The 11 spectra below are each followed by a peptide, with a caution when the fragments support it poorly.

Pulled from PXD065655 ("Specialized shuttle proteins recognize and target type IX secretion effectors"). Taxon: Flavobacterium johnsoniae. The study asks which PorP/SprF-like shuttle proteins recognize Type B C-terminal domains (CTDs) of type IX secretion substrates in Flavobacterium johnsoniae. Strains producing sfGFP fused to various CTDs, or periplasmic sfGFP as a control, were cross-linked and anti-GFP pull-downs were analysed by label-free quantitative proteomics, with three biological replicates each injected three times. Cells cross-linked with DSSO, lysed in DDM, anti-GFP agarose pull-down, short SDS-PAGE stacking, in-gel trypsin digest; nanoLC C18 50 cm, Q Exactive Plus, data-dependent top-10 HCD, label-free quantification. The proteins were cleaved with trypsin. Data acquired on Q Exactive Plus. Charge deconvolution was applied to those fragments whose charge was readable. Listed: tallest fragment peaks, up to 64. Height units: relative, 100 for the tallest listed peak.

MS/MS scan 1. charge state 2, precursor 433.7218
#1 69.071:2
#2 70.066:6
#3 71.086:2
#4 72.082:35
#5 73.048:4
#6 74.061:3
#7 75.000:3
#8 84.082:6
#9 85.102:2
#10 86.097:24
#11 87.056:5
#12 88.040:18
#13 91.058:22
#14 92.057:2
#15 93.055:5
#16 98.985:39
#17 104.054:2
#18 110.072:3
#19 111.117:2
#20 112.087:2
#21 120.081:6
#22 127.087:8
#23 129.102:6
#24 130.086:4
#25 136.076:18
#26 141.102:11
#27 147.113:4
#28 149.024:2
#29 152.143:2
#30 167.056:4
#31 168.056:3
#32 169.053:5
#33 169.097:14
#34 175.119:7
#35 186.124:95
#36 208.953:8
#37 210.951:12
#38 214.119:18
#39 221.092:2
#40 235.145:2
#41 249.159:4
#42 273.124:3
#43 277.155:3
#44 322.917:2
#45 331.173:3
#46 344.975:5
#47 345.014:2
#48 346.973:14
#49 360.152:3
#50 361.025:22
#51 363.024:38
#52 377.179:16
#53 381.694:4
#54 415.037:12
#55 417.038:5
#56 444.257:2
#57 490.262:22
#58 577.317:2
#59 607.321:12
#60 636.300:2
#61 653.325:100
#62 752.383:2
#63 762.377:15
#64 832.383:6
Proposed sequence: NVYSDLR 85%
Error: -0.4 ppm | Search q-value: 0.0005
Labelled peaks: 175.119 y1, 490.262 y4, 653.325 y5, 752.383 y6, 214.119 b2, 377.179 b3, 636.300 y5-NH3, 360.152 b3-NH3, 87.056 a1, 186.124 a2, 72.082 imm V, 86.097 imm L/I, 88.040 imm D, 112.087 imm R-NH3, 136.076 imm Y

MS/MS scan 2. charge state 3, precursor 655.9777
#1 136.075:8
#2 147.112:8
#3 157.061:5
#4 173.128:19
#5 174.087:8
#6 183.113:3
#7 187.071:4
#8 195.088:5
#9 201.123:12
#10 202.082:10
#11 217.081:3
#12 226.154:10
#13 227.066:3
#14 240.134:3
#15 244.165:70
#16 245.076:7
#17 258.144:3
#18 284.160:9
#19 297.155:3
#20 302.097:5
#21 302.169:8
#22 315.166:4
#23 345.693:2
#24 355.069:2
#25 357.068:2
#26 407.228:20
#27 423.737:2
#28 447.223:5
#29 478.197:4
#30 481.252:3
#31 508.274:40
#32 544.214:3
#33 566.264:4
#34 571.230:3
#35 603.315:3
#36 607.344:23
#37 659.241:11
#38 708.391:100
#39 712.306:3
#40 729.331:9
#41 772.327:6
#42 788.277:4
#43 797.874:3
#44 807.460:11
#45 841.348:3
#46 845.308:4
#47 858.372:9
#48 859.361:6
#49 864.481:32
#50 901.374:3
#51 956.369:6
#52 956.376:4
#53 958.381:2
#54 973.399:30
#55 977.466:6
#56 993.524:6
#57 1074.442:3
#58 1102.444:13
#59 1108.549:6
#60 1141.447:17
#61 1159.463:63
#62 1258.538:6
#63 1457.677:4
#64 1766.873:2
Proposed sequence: NSIGHGYEDEGVTVTYPK 99%
Error: -0.2 ppm | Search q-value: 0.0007
Labelled peaks: 147.112 y1, 244.165 y2, 407.228 y3, 508.274 y4, 607.344 y5, 708.391 y6, 807.460 y7, 864.481 y8, 993.524 y9, 1108.549 y10, 1457.677 y13, 797.874 y14++, 202.082 b2, 315.166 b3, 566.264 b6, 729.331 b7, 858.372 b8, 973.399 b9, 1102.444 b10, 1159.463 b11, 1258.538 b12, 226.154 y2-H2O, 345.693 y6-H2O++, 423.737 y8-H2O++, 297.155 b3-H2O, 712.306 b7-NH3, 841.348 b8-NH3, 956.376 b9-NH3, 478.197 b9-H2O++, 1141.447 b11-H2O, 571.230 b11-H2O++, 174.087 a2, 1074.442 a10, 173.128 internal SI-CO, 183.113 internal SI-H2O, 187.071 internal EG, 195.088 internal GH, 201.123 internal SI, 217.081 internal ED-CO, 227.066 internal ED-H2O, 240.134 internal SIG-H2O, 245.076 internal ED, 258.144 internal SIG, 284.160 internal TVT-H2O, 302.097 internal DEG, 302.169 internal TVT, 136.075 imm Y

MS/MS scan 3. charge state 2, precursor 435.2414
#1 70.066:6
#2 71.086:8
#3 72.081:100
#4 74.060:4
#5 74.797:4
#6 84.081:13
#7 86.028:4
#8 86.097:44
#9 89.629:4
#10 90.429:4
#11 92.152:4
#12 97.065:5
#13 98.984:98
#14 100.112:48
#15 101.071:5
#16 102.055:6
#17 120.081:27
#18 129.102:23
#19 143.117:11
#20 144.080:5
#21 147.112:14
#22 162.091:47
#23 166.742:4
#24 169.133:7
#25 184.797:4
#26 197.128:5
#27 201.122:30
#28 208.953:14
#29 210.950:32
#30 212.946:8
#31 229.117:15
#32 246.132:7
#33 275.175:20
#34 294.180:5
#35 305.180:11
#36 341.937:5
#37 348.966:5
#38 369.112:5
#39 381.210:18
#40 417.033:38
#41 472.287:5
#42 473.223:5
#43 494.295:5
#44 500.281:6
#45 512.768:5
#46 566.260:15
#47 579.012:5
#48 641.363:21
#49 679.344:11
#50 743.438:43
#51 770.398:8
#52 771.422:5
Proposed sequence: VEFISFK 99%
Error: -1.4 ppm | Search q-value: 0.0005
Labelled peaks: 147.112 y1, 294.180 y2, 381.210 y3, 494.295 y4, 641.363 y5, 770.398 y6, 229.117 b2, 129.102 y1-H2O, 201.122 a2, 72.081 imm V, 84.081 imm K-NH3, 86.097 imm L/I, 102.055 imm E, 120.081 imm F

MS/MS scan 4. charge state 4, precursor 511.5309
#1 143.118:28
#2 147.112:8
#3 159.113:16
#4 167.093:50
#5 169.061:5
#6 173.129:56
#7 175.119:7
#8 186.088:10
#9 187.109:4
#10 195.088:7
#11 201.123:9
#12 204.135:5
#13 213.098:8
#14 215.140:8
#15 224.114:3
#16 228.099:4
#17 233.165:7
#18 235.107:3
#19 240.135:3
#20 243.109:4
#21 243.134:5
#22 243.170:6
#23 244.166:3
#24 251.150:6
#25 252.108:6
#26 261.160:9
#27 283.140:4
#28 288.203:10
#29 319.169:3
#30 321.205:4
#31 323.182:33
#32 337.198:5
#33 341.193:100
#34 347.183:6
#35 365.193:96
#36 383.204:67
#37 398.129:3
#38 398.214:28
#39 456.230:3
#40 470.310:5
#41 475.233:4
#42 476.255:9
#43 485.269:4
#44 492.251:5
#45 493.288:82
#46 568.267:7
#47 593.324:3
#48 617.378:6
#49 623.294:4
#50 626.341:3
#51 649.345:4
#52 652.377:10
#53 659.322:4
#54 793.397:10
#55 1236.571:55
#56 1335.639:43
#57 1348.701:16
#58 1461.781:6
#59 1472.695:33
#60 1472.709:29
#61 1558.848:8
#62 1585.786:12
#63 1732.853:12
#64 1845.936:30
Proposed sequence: SVGQLPIYYNQKPSAIHK 90%
Error: -0.2 ppm | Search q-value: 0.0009
Labelled peaks: 147.112 y1, 652.377 y6, 593.324 y10++, 1348.701 y11, 1461.781 y12, 1558.848 y13, 187.109 b2, 485.269 b5, 159.113 a2

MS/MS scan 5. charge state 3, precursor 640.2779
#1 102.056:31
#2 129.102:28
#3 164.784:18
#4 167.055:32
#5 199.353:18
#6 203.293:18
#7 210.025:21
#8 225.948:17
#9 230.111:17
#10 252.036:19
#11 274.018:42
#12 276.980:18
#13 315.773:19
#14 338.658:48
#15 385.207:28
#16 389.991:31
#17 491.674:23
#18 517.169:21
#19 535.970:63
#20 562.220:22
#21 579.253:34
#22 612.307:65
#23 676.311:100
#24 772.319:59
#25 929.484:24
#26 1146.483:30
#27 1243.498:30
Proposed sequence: ENRENEIDENPAM(ox)ADR 60%
Labelled peaks: 579.253 y5, 676.311 y6, 338.658 y6++, 772.319 b6, 1243.498 b10, 562.220 y5-NH3, 612.307 y6-CH4SO, 102.056 a1

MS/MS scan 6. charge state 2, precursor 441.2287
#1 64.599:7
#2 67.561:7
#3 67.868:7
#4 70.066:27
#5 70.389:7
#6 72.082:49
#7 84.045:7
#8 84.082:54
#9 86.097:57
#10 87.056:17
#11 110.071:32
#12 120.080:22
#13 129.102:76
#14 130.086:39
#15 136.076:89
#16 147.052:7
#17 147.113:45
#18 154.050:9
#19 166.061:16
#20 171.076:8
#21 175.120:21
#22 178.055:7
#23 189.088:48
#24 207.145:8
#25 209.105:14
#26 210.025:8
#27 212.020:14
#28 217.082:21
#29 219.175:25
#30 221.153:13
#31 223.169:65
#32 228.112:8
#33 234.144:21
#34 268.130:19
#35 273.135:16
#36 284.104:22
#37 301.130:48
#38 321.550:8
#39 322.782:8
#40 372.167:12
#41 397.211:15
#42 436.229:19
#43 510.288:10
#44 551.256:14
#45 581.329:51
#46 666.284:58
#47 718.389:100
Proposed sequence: YHALYSK 99%
Error: -1.6 ppm | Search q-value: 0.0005
Labelled peaks: 147.113 y1, 234.144 y2, 397.211 y3, 510.288 y4, 581.329 y5, 718.389 y6, 301.130 b2, 372.167 b3, 129.102 y1-H2O, 130.086 y1-NH3, 273.135 a2, 209.105 internal HA, 84.082 imm K-NH3, 86.097 imm L/I, 110.071 imm H, 136.076 imm Y

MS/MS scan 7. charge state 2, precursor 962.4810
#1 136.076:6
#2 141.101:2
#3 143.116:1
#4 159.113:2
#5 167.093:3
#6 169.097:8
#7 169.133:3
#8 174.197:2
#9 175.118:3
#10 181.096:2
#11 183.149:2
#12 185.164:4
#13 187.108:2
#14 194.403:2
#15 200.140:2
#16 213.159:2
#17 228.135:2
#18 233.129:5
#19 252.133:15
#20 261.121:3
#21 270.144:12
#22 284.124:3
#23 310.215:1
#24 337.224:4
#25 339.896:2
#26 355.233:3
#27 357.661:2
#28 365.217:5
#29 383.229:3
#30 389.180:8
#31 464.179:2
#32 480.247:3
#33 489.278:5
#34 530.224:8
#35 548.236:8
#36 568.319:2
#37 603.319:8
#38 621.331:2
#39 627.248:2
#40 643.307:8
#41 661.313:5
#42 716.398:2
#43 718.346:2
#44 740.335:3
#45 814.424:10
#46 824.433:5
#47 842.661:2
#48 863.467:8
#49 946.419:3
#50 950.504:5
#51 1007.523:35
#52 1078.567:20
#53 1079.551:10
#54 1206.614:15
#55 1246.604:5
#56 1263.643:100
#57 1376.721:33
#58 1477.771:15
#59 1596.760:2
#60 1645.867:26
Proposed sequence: YDPATIGQAGSFLNSNIR 99%
Error: -0.6 ppm | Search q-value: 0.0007
Labelled peaks: 175.118 y1, 489.278 y4, 603.319 y5, 716.398 y6, 863.467 y7, 950.504 y8, 1007.523 y9, 1078.567 y10, 1206.614 y11, 1263.643 y12, 1376.721 y13, 1477.771 y14, 1645.867 y16, 548.236 b5, 661.313 b6, 718.346 b7, 1246.604 y12-NH3, 814.424 y16-H2O++, 530.224 b5-H2O, 643.307 b6-H2O, 141.101 internal PA-CO, 169.097 internal PA, 200.140 internal LN-CO, 228.135 internal LN, 252.133 internal PAT-H2O, 270.144 internal PAT, 284.124 internal DPA, 383.229 internal PATI, 136.076 imm Y

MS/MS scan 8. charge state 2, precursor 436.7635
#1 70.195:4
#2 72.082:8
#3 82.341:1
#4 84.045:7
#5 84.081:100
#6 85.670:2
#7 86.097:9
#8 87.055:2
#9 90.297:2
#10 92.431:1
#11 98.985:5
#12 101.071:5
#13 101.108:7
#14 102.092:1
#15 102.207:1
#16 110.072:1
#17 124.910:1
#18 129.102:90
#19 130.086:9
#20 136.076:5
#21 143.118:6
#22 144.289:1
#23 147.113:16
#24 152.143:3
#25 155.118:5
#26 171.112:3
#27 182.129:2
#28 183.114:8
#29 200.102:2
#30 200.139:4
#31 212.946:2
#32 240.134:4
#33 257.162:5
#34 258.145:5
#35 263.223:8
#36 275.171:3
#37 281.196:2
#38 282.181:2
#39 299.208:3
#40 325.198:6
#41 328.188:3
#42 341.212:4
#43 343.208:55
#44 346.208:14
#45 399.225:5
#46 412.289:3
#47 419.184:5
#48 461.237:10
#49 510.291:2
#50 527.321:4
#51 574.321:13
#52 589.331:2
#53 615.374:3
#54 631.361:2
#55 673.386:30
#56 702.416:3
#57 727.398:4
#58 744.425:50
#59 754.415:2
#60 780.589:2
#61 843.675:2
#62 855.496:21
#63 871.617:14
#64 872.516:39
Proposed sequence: KAVIDAQK 99%
Error: -0.3 ppm | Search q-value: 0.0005
Labelled peaks: 147.113 y1, 275.171 y2, 346.208 y3, 461.237 y4, 574.321 y5, 673.386 y6, 744.425 y7, 200.139 b2, 299.208 b3, 412.289 b4, 527.321 b5, 129.102 y1-H2O, 130.086 y1-NH3, 257.162 y2-H2O, 258.145 y2-NH3, 727.398 y7-NH3, 182.129 b2-H2O, 183.114 b2-NH3, 281.196 b3-H2O, 282.181 b3-NH3, 510.291 b5-NH3, 101.108 a1, 872.516 prec, 328.188 internal VID, 399.225 internal AVID, 72.082 imm V, 84.045 imm Q-NH3, 84.081 imm K-NH3, 86.097 imm L/I, 101.071 imm Q

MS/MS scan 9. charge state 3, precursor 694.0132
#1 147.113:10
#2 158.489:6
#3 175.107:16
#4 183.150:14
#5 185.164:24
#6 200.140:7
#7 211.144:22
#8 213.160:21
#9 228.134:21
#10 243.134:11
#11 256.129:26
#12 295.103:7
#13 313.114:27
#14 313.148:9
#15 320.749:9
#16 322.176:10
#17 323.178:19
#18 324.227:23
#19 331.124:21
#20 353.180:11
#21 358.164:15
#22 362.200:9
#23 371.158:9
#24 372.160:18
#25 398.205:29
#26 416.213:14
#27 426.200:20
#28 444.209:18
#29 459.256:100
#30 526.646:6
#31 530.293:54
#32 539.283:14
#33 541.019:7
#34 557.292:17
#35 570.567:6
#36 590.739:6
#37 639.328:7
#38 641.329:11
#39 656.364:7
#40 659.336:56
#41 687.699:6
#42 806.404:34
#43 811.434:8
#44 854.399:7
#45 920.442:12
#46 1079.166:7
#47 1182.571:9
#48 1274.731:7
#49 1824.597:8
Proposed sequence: ESNIIVLEDFNFEAPNTK 99%
Error: +0.8 ppm | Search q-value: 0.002
Labelled peaks: 147.113 y1, 362.200 y3, 459.256 y4, 530.293 y5, 659.336 y6, 806.404 y7, 920.442 y8, 331.124 b3, 444.209 b4, 557.292 b5, 656.364 b6, 641.329 y6-H2O, 313.114 b3-H2O, 426.200 b4-H2O, 539.283 b5-H2O, 639.328 b6-NH3, 416.213 a4, 185.164 internal IV-CO, 200.140 internal NI-CO, 213.160 internal IV, 228.134 internal NI, 243.134 internal LE, 313.148 internal PNT

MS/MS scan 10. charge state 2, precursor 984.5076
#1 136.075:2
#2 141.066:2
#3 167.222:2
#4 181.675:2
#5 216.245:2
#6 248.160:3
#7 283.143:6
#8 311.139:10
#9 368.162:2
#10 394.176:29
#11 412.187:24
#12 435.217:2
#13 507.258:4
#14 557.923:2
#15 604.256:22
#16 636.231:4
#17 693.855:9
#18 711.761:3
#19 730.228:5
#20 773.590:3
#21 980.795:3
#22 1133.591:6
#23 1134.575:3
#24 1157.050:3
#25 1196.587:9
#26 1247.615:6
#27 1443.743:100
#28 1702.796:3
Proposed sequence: FYTIPVNGGNATEIKDTK 90%
Error: +0.3 ppm | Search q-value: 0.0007
Labelled peaks: 248.160 y2, 1133.591 y11, 1247.615 y12, 1443.743 y14, 311.139 b2, 412.187 b3, 1134.575 b11, 394.176 b3-H2O, 507.258 b4-H2O, 283.143 a2, 136.075 imm Y

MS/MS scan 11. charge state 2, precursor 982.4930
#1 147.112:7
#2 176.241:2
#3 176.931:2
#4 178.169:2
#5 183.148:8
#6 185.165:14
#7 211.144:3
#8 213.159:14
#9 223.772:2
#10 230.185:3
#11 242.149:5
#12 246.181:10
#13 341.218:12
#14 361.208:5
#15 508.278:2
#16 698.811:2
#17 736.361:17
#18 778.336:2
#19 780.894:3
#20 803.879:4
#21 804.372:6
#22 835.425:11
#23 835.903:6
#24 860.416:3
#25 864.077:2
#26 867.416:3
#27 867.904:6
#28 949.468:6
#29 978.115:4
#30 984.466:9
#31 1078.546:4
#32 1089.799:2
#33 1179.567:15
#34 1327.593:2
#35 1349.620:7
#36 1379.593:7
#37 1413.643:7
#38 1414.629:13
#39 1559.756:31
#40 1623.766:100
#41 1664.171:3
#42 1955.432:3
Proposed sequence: VLQPLSM(ox)TENVNNFDVK 99%
Error: -0.3 ppm | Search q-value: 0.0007
Labelled peaks: 147.112 y1, 246.181 y2, 361.208 y3, 508.278 y4, 736.361 y6, 835.425 y7, 949.468 y8, 1179.567 y10, 1413.643 y12, 1623.766 y14, 213.159 b2, 341.218 b3, 698.811 y12-NH3++, 803.879 y14-NH3++, 867.416 y15-H2O++, 867.904 y15-NH3++, 185.165 a2, 183.148 internal PL-CO, 211.144 internal PL, 242.149 internal LQ